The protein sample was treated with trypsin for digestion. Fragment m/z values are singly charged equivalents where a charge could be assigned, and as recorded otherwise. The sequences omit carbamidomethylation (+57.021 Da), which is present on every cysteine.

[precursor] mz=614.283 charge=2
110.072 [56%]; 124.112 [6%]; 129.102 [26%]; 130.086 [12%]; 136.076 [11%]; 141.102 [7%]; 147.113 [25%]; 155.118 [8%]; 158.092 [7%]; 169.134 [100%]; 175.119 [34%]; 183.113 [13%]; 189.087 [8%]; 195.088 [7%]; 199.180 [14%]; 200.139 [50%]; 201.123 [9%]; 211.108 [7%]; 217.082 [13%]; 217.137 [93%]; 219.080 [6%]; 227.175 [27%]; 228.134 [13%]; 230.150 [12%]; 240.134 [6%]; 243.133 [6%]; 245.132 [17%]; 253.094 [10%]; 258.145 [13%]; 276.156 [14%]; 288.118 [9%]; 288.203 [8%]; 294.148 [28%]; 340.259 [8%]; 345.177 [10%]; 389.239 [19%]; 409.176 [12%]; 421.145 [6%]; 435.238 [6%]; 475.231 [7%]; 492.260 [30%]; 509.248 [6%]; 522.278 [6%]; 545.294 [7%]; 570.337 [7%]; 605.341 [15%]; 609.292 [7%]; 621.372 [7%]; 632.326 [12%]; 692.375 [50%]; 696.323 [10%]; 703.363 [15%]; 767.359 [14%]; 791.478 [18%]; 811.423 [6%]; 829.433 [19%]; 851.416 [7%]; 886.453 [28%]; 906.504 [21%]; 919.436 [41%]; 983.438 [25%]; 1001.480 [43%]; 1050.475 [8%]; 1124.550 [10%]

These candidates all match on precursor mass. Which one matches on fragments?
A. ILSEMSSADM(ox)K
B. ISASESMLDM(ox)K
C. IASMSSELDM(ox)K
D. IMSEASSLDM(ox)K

Selected: D, IMSEASSLDM(ox)K. Ion matches (b and y): 4 for A, 4 for B, 3 for C and 8 for D.

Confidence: secure, 99%
Explained peaks: y1-H2O 129.102, y1-NH3 130.086, y1 147.113, a2 217.137, y2-CH4SO 230.150, b2 245.132, internal-SEA 288.118, y2 294.148, y3-CH4SO 345.177, y3 409.176, y5-CH4SO 545.294, y5 609.292, y6-CH4SO 632.326, y6 696.323, y7-CH4SO 703.363, y7 767.359, y9-CH4SO 919.436, y9 983.438, y10-CH4SO 1050.475